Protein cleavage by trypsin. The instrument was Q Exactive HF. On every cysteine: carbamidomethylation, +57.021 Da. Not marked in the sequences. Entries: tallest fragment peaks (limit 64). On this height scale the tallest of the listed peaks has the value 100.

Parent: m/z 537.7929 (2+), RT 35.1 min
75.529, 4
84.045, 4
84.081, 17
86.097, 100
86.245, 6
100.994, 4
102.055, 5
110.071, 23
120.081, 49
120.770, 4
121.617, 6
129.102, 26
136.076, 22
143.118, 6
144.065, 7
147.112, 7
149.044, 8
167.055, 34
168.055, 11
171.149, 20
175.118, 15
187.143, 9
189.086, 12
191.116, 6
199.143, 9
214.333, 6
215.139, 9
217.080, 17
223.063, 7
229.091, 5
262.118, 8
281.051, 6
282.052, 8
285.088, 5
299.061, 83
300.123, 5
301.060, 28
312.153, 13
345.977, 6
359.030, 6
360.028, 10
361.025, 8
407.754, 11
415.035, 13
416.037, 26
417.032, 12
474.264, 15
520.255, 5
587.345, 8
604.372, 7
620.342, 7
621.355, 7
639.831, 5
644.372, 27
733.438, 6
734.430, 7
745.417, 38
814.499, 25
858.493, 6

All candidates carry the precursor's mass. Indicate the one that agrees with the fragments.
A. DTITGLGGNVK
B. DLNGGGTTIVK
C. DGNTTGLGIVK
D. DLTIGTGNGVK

A

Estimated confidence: 99%
Marked peaks: 86.097: immonium L/I, 745.417: y8, 644.372: y7, 129.102: y1-18, 84.081: immonium K-17, 217.080: b2, 474.264: y5, 312.153: b3-18, 189.086: a2, 587.345: y6, 147.112: y1, 858.493: y9, 229.091: int. GGN